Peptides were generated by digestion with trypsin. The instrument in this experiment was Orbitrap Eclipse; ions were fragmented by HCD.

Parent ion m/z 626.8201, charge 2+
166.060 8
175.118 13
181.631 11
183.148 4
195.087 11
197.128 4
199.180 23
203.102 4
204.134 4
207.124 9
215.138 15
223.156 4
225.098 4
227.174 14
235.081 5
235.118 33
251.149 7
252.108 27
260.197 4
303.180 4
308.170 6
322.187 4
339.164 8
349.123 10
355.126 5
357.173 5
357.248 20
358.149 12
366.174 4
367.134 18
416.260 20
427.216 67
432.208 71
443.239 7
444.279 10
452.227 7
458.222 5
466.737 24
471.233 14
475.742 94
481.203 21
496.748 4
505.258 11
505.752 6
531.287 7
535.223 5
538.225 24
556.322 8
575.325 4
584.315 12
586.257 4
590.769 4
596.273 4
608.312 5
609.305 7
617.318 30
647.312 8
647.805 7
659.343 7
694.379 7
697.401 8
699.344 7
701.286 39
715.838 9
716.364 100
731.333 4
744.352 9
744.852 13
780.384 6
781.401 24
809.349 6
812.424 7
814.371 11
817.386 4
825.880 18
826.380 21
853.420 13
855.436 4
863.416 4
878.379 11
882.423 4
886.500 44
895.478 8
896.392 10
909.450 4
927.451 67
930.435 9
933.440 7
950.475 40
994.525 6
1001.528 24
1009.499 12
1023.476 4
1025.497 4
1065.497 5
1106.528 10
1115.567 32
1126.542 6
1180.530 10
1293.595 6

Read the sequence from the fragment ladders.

Neutral mass 1251.626 Da (precursor m/z 626.8201, 2+).

y ladder (C-terminus first), start = water + proton (19.018):
y2 260.197: +241.179 = a mass that would fit K + L/I
y3 357.248: +97.051 = P
y4 444.279: +87.031 = S
y5 575.325: +131.046 = M
y ion 886.500: +311.175 = a gap, left open
y ion 1001.528: +115.028 = D
y ion 1115.567: +114.039 = N
From the final y ion to the full peptide (MH+): 137.07 = H

Take a proton (1.007) as the start and read the b series from the N-terminus:
b2 252.108: +251.101 = a mass that would fit H + N
b3 367.134: +115.026 = D
b ion 809.349: +442.215 = a gap, left open
b ion 896.392: +87.043 = S
b ion 1106.528: +210.136 = a mass that would fit L/I + P
MH+ minus water minus the last b ion: 128.09 = K

From b 1106.528, y 260.197 and the neutral mass: 113.08 = L/I

From these steps alone: HND[gap 311.175]MSPLK. Each L may be isoleucine.

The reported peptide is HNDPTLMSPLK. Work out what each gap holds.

- PTL: calculated 311.185, observed 311.175
The whole peptide comes to 1251.628 Da, against 1251.626 measured.

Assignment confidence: 0.99
Assignments: b2-NH3 (235.081) | b2 (252.108) | y2 (260.197) | b3-H2O (349.123) | y3 (357.248) | b3 (367.134) | y4 (444.279) | y5 (575.325) | b7 (809.349) | b8-H2O (878.379) | y8 (886.500) | b8 (896.392) | y9 (1001.528) | b10 (1106.528) | y10 (1115.567)